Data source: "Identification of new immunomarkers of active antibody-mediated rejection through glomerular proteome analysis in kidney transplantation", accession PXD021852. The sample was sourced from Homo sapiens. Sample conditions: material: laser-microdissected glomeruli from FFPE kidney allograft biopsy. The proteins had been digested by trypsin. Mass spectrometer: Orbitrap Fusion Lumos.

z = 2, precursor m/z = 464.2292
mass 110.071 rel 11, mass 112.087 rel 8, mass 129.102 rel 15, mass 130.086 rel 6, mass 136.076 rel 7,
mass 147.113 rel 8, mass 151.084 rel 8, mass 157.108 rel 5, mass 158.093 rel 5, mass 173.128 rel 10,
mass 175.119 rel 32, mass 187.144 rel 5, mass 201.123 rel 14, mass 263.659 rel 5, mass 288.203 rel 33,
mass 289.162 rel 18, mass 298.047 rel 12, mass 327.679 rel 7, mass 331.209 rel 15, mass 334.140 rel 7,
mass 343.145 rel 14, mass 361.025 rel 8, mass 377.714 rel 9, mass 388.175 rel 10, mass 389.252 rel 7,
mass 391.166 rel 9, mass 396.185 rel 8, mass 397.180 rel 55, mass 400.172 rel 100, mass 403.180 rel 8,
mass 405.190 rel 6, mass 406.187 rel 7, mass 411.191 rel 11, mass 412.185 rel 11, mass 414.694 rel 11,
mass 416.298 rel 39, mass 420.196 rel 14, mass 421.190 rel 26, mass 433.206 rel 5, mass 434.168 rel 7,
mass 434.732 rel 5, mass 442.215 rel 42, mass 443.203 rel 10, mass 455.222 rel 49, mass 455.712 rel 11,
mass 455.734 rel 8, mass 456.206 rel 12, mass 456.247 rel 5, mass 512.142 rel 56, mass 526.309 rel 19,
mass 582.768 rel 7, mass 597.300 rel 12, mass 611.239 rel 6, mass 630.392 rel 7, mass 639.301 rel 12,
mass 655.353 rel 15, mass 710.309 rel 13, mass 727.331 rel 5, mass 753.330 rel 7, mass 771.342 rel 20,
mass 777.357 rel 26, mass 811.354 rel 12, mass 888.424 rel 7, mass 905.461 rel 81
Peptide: VTVTSEGGR with a sodium ion in place of a proton (+21.982 Da); the site is not settled (probable, 90%)
Protein match: Basement membrane-specific heparan sulfate proteoglycan core protein (HSPG2, P98160)
Protein's organism: Homo sapiens
Peaks accounted for:
mass 110.071 rel 11 ann n/a, mass 112.087 rel 8 ann imm. R-NH3, mass 129.102 rel 15 ann n/a, mass 130.086 rel 6 ann n/a, mass 136.076 rel 7 ann n/a,
mass 147.113 rel 8 ann n/a, mass 151.084 rel 8 ann n/a, mass 157.108 rel 5 ann y1-H2O, mass 158.093 rel 5 ann y1-NH3, mass 173.128 rel 10 ann a2,
mass 175.119 rel 32 ann y1, mass 187.144 rel 5 ann n/a, mass 201.123 rel 14 ann b2, mass 263.659 rel 5 ann n/a, mass 288.203 rel 33 ann n/a,
mass 289.162 rel 18 ann y3, mass 298.047 rel 12 ann n/a, mass 327.679 rel 7 ann n/a, mass 331.209 rel 15 ann n/a, mass 334.140 rel 7 ann n/a,
mass 343.145 rel 14 ann n/a, mass 361.025 rel 8 ann n/a, mass 377.714 rel 9 ann n/a, mass 388.175 rel 10 ann n/a, mass 389.252 rel 7 ann n/a,
mass 391.166 rel 9 ann n/a, mass 396.185 rel 8 ann n/a, mass 397.180 rel 55 ann n/a, mass 400.172 rel 100 ann n/a, mass 403.180 rel 8 ann n/a,
mass 405.190 rel 6 ann n/a, mass 406.187 rel 7 ann n/a, mass 411.191 rel 11 ann n/a, mass 412.185 rel 11 ann n/a, mass 414.694 rel 11 ann y8^2,
mass 416.298 rel 39 ann n/a, mass 420.196 rel 14 ann n/a, mass 421.190 rel 26 ann n/a, mass 433.206 rel 5 ann n/a, mass 434.168 rel 7 ann n/a,
mass 434.732 rel 5 ann n/a, mass 442.215 rel 42 ann n/a, mass 443.203 rel 10 ann n/a, mass 455.222 rel 49 ann precursor-H2O^2, mass 455.712 rel 11 ann precursor-NH3^2,
mass 455.734 rel 8 ann n/a, mass 456.206 rel 12 ann n/a, mass 456.247 rel 5 ann n/a, mass 512.142 rel 56 ann n/a, mass 526.309 rel 19 ann n/a,
mass 582.768 rel 7 ann n/a, mass 597.300 rel 12 ann n/a, mass 611.239 rel 6 ann y6-NH3, mass 630.392 rel 7 ann n/a, mass 639.301 rel 12 ann b6,
mass 655.353 rel 15 ann n/a, mass 710.309 rel 13 ann y7-NH3, mass 727.331 rel 5 ann y7, mass 753.330 rel 7 ann n/a, mass 771.342 rel 20 ann n/a,
mass 777.357 rel 26 ann n/a, mass 811.354 rel 12 ann y8-NH3, mass 888.424 rel 7 ann n/a, mass 905.461 rel 81 ann n/a